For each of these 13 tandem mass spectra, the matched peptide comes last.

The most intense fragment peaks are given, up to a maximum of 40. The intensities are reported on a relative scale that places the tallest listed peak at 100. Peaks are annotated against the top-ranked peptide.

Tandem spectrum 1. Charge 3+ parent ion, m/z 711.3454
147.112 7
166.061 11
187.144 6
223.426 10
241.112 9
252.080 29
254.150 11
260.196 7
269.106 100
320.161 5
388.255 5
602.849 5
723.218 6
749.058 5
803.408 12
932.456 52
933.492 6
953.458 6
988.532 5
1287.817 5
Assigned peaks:
y1: 147.112
a2: 241.112
y2: 260.196
b2: 269.106
y3: 388.255
y15²⁺: 932.456
Rank 1: MHPQDNRYPEYIAEQIK - 90%
Taxon: Nitrososphaera viennensis

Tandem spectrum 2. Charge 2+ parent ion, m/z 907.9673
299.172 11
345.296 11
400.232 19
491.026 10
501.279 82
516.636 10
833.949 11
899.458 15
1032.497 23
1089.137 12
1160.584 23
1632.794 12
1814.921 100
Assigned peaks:
int(IGQ): 299.172
y4: 400.232
y5: 501.279
parent-NH3²⁺: 899.458
y10: 1032.497
y11: 1160.584
parent: 1814.921
Rank 1: EIGQNLKESVTDTPGAR - 90%
Taxon: Nitrososphaera viennensis

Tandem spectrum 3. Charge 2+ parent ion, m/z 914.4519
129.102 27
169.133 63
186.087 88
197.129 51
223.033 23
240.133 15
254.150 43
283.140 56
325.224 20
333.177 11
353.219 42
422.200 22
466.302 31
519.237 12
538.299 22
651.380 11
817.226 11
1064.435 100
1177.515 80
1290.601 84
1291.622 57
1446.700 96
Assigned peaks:
y1-H2O: 129.102
int(PV-CO): 169.133
b2: 186.087
int(PV): 197.129
int(PVG): 254.150
b3: 283.140
y3: 333.177
int(PVGV): 353.219
b5-NH3: 422.200
int(PVGVL): 466.302
y5: 519.237
b6: 538.299
b7: 651.380
y10: 1064.435
y11: 1177.515
y12: 1290.601
y14: 1446.700
Rank 1: ANPVGVLITADEEGEDAK - 90%
Taxon: Nitrososphaera viennensis

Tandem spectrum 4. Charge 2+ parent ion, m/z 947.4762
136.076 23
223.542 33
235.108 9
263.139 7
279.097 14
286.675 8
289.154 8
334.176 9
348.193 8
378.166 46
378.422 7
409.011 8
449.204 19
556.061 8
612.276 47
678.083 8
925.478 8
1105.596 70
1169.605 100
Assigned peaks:
Imm-Y: 136.076
int(YA): 235.108
int(VY): 263.139
b2: 279.097
int(VYA): 334.176
int(YAI): 348.193
b3: 378.166
int(DVYA): 449.204
b5: 612.276
y10: 1169.605
Rank 1: YDVYAIPTFIVFM(+15.99)NGK - 90%
Taxon: Nitrososphaera viennensis

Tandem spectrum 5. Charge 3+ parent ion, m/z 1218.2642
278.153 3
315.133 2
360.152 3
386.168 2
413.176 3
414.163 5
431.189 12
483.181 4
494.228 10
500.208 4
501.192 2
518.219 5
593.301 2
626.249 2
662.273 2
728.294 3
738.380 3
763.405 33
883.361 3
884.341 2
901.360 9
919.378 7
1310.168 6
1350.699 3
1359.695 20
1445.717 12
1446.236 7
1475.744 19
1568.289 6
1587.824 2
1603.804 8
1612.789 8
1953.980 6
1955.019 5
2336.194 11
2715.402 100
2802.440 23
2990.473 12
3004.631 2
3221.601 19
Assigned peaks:
y2: 278.153
b4: 360.152
b5-H2O: 413.176
b5-NH3: 414.163
b5: 431.189
y4: 494.228
b6-H2O: 500.208
b6-NH3: 501.192
b6: 518.219
y5: 593.301
b8: 662.273
y14²⁺: 738.380
y7: 763.405
b11-H2O: 919.378
y25²⁺: 1310.168
y14: 1475.744
y31²⁺: 1568.289
y15: 1603.804
y22: 2336.194
Rank 1: STGNASGSTSSPPSVATTNFVVQPGRSSLDGLVSEMK - 90%
Taxon: Nitrososphaera viennensis

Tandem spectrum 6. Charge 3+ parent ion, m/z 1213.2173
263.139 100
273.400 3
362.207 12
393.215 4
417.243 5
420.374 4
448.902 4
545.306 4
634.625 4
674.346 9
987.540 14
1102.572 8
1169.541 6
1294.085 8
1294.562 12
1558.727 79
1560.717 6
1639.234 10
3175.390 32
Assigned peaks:
b2: 263.139
b3: 362.207
y4: 417.243
y5: 545.306
y6: 674.346
y9: 987.540
y10: 1102.572
y23²⁺: 1294.085
y14: 1558.727
y30: 3175.390
Rank 1: VYVTGGGC(+57.02)SGLSYGMGFEEKPDEDDSIIEQNGVK - 90%
Taxon: Nitrososphaera viennensis

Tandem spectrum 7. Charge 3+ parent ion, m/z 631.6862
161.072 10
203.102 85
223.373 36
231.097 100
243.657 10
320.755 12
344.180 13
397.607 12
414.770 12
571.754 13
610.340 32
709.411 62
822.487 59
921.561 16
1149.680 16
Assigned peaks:
a2: 203.102
b2: 231.097
b3: 344.180
y6: 610.340
y7: 709.411
y8: 822.487
y9: 921.561
y11: 1149.680
Rank 1: TELADTLDLVIVGALHGR - 90%
Taxon: Nitrososphaera viennensis

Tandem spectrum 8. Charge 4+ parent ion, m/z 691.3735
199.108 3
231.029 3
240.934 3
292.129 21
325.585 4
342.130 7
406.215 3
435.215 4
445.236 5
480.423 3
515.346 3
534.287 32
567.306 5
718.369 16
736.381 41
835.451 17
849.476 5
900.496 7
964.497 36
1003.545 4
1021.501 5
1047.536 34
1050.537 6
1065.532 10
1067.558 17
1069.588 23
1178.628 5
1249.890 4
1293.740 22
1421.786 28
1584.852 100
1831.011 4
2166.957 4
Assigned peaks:
int(YQ): 292.129
b3: 435.215
y4: 515.346
y8²⁺: 534.287
b6-H2O: 718.369
b6: 736.381
b7: 835.451
y13²⁺: 849.476
b8: 964.497
b9-H2O: 1047.536
y8-NH3: 1050.537
b9: 1065.532
y8: 1067.558
b10: 1178.628
y10: 1293.740
y11: 1421.786
y12: 1584.852
Rank 1: RMFISTVETIYQIIPYYEALRR - 90%
Taxon: Nitrososphaera viennensis

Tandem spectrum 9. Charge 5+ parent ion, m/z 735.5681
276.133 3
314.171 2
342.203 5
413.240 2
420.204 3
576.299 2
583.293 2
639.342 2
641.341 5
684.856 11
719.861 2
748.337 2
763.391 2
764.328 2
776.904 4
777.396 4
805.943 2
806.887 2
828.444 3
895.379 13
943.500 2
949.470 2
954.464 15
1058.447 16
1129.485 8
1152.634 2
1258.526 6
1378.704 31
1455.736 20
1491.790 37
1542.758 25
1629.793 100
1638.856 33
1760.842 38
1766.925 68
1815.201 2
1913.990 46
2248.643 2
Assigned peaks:
int(FQ): 276.133
y11²⁺: 641.341
y12²⁺: 684.856
y13-NH3²⁺: 719.861
y15-NH3²⁺: 806.887
y17²⁺: 954.464
b12: 1378.704
y13: 1455.736
b13: 1491.790
y14: 1542.758
y15: 1629.793
b14: 1638.856
y16: 1760.842
b15: 1766.925
b16: 1913.990
Rank 1: ITPQERPREGVDIFQFMSSSSSSERPTQHIAR - 90%
Taxon: Nitrososphaera viennensis

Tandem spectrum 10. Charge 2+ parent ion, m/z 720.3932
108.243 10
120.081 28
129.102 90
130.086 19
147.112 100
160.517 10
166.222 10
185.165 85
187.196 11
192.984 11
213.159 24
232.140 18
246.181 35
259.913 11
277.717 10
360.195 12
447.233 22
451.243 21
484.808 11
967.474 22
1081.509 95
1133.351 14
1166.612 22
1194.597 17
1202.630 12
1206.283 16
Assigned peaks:
Imm-F: 120.081
y1-H2O: 129.102
y1-NH3: 130.086
y1: 147.112
int(LV-CO): 185.165
int(LV): 213.159
y2: 246.181
b3: 451.243
b8: 967.474
b9: 1081.509
a10: 1166.612
b10: 1194.597
Rank 1: FFRPAYNANLVK - 90%
Taxon: Nitrososphaera viennensis

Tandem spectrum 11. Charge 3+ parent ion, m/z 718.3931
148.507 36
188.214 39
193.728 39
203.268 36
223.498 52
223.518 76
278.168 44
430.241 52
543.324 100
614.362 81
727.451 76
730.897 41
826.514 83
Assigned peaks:
y4: 430.241
y5: 543.324
y6: 614.362
y7: 727.451
y8: 826.514
Rank 1: AALDSVPVTDNMLVLALAPSR - 90%
Taxon: Nitrososphaera viennensis

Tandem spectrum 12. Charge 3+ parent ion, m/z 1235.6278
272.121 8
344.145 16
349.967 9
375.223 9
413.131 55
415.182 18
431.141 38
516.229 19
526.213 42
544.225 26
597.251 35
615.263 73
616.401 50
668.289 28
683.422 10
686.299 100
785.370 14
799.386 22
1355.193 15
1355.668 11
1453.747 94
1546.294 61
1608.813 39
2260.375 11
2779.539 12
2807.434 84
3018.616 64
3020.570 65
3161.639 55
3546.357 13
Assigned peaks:
int(DDL): 344.145
y3: 375.223
b4-H2O: 413.131
int(ADDL): 415.182
b4: 431.141
a5: 516.229
b5-H2O: 526.213
b5: 544.225
b6-H2O: 597.251
b6: 615.263
y5: 616.401
b7-H2O: 668.289
b7: 686.299
b8: 799.386
b15: 1453.747
y14: 1608.813
y26: 2807.434
y30: 3161.639
Rank 1: EADDLAAIVVNAALSVAEKTDGGFRMDVDDIKVEK - 90%
Taxon: Nitrososphaera viennensis

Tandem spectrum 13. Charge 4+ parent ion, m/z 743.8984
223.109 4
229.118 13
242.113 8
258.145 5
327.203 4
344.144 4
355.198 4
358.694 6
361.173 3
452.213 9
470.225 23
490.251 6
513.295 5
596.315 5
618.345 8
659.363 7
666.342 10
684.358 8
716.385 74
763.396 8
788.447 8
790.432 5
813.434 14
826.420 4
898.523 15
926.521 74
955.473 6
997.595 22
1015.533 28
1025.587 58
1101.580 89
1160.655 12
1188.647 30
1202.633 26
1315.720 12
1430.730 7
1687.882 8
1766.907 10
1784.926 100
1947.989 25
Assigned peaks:
int(LD): 229.118
int(PGS): 242.113
y2-H2O: 258.145
int(DVE): 344.144
int(PGSL): 355.198
b7²⁺: 358.694
int(PGSLD): 470.225
y4: 490.251
b10²⁺: 513.295
y5: 618.345
b6: 659.363
b7: 716.385
y14-H2O²⁺: 763.396
y7: 788.447
b8: 813.434
a9: 898.523
b9: 926.521
a10: 997.595
y19-NH3²⁺: 1015.533
b10: 1025.587
y10: 1101.580
a11: 1160.655
b11: 1188.647
y11: 1202.633
y12: 1315.720
y13: 1430.730
y16: 1687.882
y17-H2O: 1766.907
y17: 1784.926
y18: 1947.989
Rank 1: RFANLGGPLVYPGSLDLTPSEGIKDVEK - 99%
Taxon: Nitrososphaera viennensis

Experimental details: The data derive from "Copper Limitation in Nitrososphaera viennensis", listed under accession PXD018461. Taxon: Nitrososphaera viennensis EN76. Digested with trypsin. Recorded on Q Exactive Plus. Fragment peaks have been charge-reduced to 1+ wherever their charge could be determined.